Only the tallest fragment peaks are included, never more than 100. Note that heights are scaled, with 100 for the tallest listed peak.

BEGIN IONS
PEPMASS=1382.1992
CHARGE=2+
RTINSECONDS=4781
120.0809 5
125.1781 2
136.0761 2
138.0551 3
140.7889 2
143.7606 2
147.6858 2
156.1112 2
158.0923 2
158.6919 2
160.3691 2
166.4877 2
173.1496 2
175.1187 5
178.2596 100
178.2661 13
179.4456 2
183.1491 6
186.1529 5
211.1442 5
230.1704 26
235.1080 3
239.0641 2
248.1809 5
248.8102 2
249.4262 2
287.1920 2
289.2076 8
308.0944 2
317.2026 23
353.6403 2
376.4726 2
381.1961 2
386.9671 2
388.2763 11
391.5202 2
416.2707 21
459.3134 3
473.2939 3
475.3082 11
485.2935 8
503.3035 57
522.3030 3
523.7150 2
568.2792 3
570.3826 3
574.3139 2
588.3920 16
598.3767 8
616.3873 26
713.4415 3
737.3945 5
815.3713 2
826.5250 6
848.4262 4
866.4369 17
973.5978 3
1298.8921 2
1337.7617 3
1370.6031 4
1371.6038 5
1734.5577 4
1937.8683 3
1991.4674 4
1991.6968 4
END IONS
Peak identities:
- 503.3035: b3
- 616.3873: b4
- 230.1704: intact tag
- 317.2026: b1
- 416.2707: b2
- 866.4369: y7
- 588.3920: a4
- 475.3082: a3
- 388.2763: a2
- 485.2935: b3-H2O
- 598.3767: b4-H2O
- 289.2076: a1
- 183.1491: int LP-CO
- 826.5250: b6
- 175.1187: y1
- 737.3945: y6
- 1371.6038: y11 isotope
- 120.0809: F immonium
- 211.1442: int LP
- 1370.6031: y11
- 848.4262: y7-H2O
- 522.3030: y4
- 1937.8683: y16
- 713.4415: b5
- 973.5978: b7
- 235.1080: int FS
- 158.0923: y1-NH3
Top candidate: (tmt)-SVSLPIFSSFVTC(cam)QDENTLSFR [99%]
Modified residues: a TMT 6/10/11-plex tag on the N-terminus and carbamidomethylation on C13
Molecular formula: C120[13C]4H192N29[15N]O39S
Error: +1.8 ppm
Intensity explained: 59%
Bond coverage: 12 of 21
Taxon: Cricetulus griseus

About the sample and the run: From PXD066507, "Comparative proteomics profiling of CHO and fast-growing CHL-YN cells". Organism of origin: Cricetulus griseus. Recorded for this sample: tmt channels: CHO-K1-IgG cells, CHL-YN-IgG cells, lung tissue (triplicates); fraction: 24. Enzymatic digestion was performed using trypsin. The spectra come from Orbitrap Fusion Lumos, and fragmentation was by HCD.